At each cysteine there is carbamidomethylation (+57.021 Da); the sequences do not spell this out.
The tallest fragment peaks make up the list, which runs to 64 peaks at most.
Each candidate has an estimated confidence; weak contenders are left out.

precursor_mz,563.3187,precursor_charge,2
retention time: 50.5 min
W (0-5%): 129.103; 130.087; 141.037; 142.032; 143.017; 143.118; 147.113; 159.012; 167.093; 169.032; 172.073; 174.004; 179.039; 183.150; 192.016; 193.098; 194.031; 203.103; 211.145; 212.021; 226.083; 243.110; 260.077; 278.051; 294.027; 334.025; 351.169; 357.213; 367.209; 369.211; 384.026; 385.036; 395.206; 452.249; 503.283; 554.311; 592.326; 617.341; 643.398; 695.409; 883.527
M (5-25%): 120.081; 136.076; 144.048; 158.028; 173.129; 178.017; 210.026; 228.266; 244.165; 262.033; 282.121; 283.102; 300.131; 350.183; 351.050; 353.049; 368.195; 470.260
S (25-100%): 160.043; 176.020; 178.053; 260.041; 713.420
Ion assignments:
  147.11 y1 +K
  244.17 y2 +P
  503.28 y5 +SAT
  713.42 y7 +PI
  357.21 y7++
  883.53 y9 +GI
  243.11 b2 +QN
  300.13 b3 +G
  129.10 y1-H2O
  130.09 y1-NH3
  695.41 y7-H2O
  226.08 b2-NH3
  282.12 b3-H2O
  283.10 b3-NH3
  395.21 b4-H2O
  554.31 prec-H2O++
Best hit: QNGIPISATPK
Estimated confidence: 0.99
Modifications: none
Backbone bonds with an ion: 6 of 10
Measured neutral mass: 1124.623 Da

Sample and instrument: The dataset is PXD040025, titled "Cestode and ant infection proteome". Sample origin: Temnothorax nylanderi. Haemolymph in ammonium bicarbonate, reduced (DTT), alkylated (iodoacetamide), LysC/trypsin digested, C18 StageTip; nanoLC 50 cm C18, 90 min gradient, Orbitrap Exploris 480 Top20 DDA with HCD. Proteins were subjected to digestion with trypsin. The spectra were recorded with HCD fragmentation.